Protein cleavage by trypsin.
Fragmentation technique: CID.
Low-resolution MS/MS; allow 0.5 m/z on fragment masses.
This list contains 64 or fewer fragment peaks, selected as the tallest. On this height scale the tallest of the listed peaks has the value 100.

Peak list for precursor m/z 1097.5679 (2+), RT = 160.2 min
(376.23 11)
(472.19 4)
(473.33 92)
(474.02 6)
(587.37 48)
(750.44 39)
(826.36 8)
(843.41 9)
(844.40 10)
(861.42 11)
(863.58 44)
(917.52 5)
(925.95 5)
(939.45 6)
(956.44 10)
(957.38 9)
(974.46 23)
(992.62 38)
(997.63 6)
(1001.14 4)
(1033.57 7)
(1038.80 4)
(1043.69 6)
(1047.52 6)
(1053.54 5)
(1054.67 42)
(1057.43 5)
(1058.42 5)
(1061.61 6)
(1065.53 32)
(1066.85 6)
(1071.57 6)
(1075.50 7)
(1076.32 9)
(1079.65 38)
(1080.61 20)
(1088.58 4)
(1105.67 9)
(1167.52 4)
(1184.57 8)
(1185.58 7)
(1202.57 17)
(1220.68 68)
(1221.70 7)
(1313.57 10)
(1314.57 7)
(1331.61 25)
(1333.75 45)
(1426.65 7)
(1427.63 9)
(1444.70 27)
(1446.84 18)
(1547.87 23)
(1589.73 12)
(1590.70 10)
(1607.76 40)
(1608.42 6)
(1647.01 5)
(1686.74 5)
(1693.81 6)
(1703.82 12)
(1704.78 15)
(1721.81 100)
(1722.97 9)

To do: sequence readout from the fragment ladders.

The precursor appears at m/z 1097.5679 with charge 2+; its neutral mass is 2193.121 Da.

The y series is read from the C-terminus and starts from water plus a proton (19.018):
y1 376.23: +357.21 = K(+229.16)
y2 473.33: +97.10 = P
y3 587.37: +114.04 = N
y4 750.44: +163.07 = Y
y5 863.58: +113.14 = L/I
y6 992.62: +129.04 = E
y7 1105.67: +113.05 = L/I
y8 1220.68: +115.01 = D
y9 1333.75: +113.07 = L/I
y10 1446.84: +113.09 = L/I
y11 1547.87: +101.03 = T
y12 1647.01: +99.14 = V
Mass difference, last y ion to MH+: 547.12 = a gap that this step does not resolve

Take a proton (1.007) as the start and read the b series from the N-terminus:
b 861.42: +860.41 = a gap that this step does not resolve
b 974.46: +113.04 = L/I
b 1202.57: +228.11 = possibly D + L/I, or E + V, or M + P, or N + N
b 1331.61: +129.04 = E
b 1444.70: +113.09 = L/I
b 1607.76: +163.06 = Y
b 1721.81: +114.05 = N
Whole peptide (MH+, less water) minus the last b ion: 454.31 = possibly K(+229.16) + P

Partial sequence: [gap 547.12]VTLLDLELYNPK[TMT6plex]. Each L may be isoleucine.

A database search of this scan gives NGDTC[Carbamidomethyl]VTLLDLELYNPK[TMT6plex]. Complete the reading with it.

547.12 Da is NGDTC[Carbamidomethyl], whose residues add up to 547.170.
The peptide's calculated mass is 2193.119 Da.

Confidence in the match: almost certain
Fragment ions:
mz,ion
376.23,y1
473.33,y2
587.37,y3
750.44,y4
863.58,y5
992.62,y6
1105.67,y7
1220.68,y8
1333.75,y9
1446.84,y10
1547.87,y11
1647.01,y12
861.42,b8
974.46,b9
1202.57,b11
1331.61,b12
1444.70,b13
1607.76,b14
1721.81,b15
843.41,b8-18
844.40,b8-17
956.44,b9-18
1071.57,b10-18
1184.57,b11-18
1313.57,b12-18
1426.65,b13-18
1427.63,b13-17
1589.73,b14-18
1703.82,b15-18
1704.78,b15-17
1693.81,a15
1221.70,y8 isotope
1722.97,b15 isotope